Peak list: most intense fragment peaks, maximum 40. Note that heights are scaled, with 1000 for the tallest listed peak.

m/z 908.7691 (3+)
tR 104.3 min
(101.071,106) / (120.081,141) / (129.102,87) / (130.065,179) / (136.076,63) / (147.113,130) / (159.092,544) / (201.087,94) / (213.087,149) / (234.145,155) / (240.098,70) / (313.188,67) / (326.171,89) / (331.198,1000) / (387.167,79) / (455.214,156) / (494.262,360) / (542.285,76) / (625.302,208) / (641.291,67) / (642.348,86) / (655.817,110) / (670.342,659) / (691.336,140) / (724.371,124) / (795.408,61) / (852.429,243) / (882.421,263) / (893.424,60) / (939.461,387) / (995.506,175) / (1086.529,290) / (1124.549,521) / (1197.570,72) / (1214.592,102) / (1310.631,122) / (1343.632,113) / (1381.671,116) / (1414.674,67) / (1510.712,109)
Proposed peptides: {"ARQWQPDIEWAEQFSGAVMYPSK": 0.99}
Modified residues: none; Calculated monoisotopic mass: 2723.2802 Da; Share of listed intensity explained: 96%; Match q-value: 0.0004; Protein's organism: Mus musculus; Neutral mass: 2723.285 Da; Stretches of unproven order: A1-W4, P6-D7
Peak labels:
y3	331.198
b5	670.342
immonium W	159.092
b9	1124.549
y9	939.461
y4	494.262
y10	1086.529
b7	882.421
y8	852.429
y5	625.302
b8	995.506
internal PDIE	455.214
y2	234.145
internal PD	213.087
immonium F	120.081
b11++	691.336
y1	147.113
y6	724.371
b10	1310.631
b11	1381.671
y12	1343.632
b10++	655.817
b12	1510.712
immonium Q	101.071
y11	1214.592
internal AE	201.087
internal PDI	326.171
y1-H2O	129.102
a5	642.348
internal EWA	387.167
b4	542.285
internal PDIEW	641.291
y3-H2O	313.188
y13	1414.674
immonium Y	136.076
y7	795.408
b14++	893.424

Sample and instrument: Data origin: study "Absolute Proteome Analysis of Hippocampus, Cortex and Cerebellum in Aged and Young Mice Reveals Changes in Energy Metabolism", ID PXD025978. organism=Mus musculus. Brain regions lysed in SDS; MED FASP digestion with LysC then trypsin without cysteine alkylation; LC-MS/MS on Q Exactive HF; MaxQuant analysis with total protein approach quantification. Protease for the digest: trypsin. How were the spectra acquired? On Q Exactive HF, using HCD.